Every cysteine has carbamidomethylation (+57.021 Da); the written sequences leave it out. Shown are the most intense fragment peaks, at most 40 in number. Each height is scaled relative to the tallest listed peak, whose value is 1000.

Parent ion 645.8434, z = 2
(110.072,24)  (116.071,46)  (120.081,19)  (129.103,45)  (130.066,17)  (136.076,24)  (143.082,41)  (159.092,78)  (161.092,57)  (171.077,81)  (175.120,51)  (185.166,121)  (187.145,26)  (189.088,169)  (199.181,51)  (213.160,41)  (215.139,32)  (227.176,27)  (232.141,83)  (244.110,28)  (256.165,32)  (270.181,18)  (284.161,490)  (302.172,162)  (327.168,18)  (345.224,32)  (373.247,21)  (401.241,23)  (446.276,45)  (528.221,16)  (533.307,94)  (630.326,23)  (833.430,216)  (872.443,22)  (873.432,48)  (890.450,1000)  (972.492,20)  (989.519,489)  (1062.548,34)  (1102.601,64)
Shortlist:
1. STIVGWNSTIGR | 99%
Molecular formula: C56H91N17O18; Precursor mass error: -0.4 ppm; Backbone bonds with an ion: 9 of 11; From protein: Mannose-1-phosphate guanyltransferase (MPG1, Q4I1Y5); Position in protein: 309-320; Species: Gibberella zeae; Precursor neutral mass: 1289.672 Da; Residues the ladder does not order: S1-T2, W6-N7
Peak assignments: {"immonium W": 159.09, "a2+": 161.09, "b2-H2O+": 171.08, "y1+": 175.12, "internal-IV-CO": 185.17, "internal-TI-CO": 187.15, "b2+": 189.09, "internal-IV": 213.16, "internal-TI": 215.14, "y2+": 232.14, "internal-GW": 244.11, "internal-IVG": 270.18, "b3-H2O+": 284.16, "b3+": 302.17, "y3+": 345.22, "a4+": 373.25, "b4+": 401.24, "y4+": 446.28, "y5+": 533.31, "y6-NH3+": 630.33, "y7+": 833.43, "y8-H2O+": 872.44, "y8-NH3+": 873.43, "y8+": 890.45, "y9-NH3+": 972.49, "y9+": 989.52, "y10+": 1102.60}

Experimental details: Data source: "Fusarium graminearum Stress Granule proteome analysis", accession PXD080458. The sample was obtained from Fusarium graminearum. Experimental condition: extract: stress granule-enriched fraction. The digest was prepared with trypsin. The instrument in this experiment was Q Exactive.